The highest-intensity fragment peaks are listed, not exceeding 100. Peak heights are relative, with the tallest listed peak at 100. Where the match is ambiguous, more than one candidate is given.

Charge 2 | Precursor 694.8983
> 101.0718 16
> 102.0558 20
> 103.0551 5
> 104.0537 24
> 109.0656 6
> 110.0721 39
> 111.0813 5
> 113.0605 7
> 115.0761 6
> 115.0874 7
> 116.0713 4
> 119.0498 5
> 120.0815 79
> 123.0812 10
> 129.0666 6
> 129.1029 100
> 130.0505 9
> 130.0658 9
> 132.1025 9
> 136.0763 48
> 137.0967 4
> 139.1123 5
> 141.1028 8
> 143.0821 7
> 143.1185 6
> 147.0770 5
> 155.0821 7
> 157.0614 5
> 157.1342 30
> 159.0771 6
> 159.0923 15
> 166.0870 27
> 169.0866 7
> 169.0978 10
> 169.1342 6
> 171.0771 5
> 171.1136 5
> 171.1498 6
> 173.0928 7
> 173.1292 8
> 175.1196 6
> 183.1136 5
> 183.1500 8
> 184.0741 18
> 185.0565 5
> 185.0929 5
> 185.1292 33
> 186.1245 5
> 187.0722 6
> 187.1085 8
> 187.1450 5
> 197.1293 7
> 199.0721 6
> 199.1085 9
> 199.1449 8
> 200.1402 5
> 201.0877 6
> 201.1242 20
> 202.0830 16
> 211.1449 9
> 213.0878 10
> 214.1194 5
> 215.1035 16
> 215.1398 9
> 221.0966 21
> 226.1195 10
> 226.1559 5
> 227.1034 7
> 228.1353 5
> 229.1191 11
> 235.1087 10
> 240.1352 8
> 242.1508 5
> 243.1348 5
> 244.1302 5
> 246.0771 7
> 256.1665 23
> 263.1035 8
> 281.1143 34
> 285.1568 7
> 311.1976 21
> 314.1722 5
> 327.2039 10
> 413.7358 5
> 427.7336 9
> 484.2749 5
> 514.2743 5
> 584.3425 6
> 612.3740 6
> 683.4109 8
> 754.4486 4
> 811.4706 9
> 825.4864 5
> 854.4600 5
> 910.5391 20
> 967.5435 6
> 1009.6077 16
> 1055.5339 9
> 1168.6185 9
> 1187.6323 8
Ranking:
  ALAAAGDKLVVVDF, probability 0.99
Calculated mass: 1387.7711 Da
Matched intensity: 26%
Bond coverage: 8 of 13
From protein: Thioredoxin (Txn, P10639)
Observed mass: 1387.782 Da
Ion assignments: 120.08 is immonium F, 157.13 is a2, 166.09 is y1, 185.13 is b2, 214.12 is internal AAA, 256.17 is b3, 263.10 is y2-H2O, 281.11 is y2, 314.17 is internal VVD, 327.20 is b4, 811.47 is b9, 910.54 is b10, 1009.61 is b11, 1187.63 is y12-NH3

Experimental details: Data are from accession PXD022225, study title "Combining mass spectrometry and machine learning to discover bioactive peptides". Biological source: Mus musculus. Recorded for this sample: material: brain; strain: C57BL/KS; genotype: Lepr db/+; health: lean control; time: age 15 weeks. Undigested sample; no protease applied. Fragmented using HCD.